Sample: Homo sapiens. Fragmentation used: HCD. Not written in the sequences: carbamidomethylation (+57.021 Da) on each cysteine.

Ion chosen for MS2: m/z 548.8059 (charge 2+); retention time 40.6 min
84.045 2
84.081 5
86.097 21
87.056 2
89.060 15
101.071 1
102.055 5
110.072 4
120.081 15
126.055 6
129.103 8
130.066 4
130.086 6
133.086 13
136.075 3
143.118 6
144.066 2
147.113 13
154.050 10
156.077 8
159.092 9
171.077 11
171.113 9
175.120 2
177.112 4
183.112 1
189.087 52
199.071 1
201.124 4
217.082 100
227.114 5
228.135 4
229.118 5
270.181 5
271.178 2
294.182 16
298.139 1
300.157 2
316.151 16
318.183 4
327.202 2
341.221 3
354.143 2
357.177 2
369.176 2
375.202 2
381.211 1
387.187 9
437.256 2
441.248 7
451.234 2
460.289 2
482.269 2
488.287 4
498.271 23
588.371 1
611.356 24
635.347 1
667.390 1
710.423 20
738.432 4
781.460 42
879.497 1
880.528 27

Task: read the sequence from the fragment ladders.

Neutral mass 1095.597 Da (precursor m/z 548.8059, 2+).

y ladder (C-terminus first), start = water + proton (19.018):
y1 147.113: +128.095 = K
y2 294.182: +147.069 = F
y3 441.248: +147.066 = F
y4 498.271: +57.023 = G
y5 611.356: +113.085 = L/I
y6 710.423: +99.067 = V
y7 781.460: +71.037 = A
y8 880.528: +99.068 = V
Last y -> MH+ (whole peptide): 216.08 = possibly D + T, or E + S

Series: b; read from: N-terminus; start: a proton (1.007):
b2 217.082: +216.075 = possibly D + T, or E + S
b3 316.151: +99.069 = V
b4 387.187: +71.036 = A

These steps get as far as <gap 216.075>VAVLGFFK, leaving the gaps open. I and L are not distinguished.

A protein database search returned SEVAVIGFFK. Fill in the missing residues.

SE weighs 216.075, for the gap of 216.075.
The peptide's calculated mass is 1095.596 Da.

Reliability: 99%
Fragment ions: y1+ 147.113; y2+ 294.182; y3+ 441.248; y4+ 498.271; y5+ 611.356; y6+ 710.423; y7+ 781.460; y8+ 880.528; b2+ 217.082; b3+ 316.151; b4+ 387.187; y1-H2O+ 129.103; y1-NH3+ 130.086; b2-H2O+ 199.071; b3-H2O+ 298.139; b4-H2O+ 369.176; a2+ 189.087; int(VA-CO) 143.118; int(VA) 171.113; int(EV-CO) 201.124; int(EV) 229.118; int(VAV) 270.181; int(EVA) 300.157; int(IGF) 318.183; int(AVIG) 341.221; Imm-E-H2O 84.045; Imm-K-NH3 84.081; Imm-L/I 86.097; Imm-E 102.055; Imm-F 120.081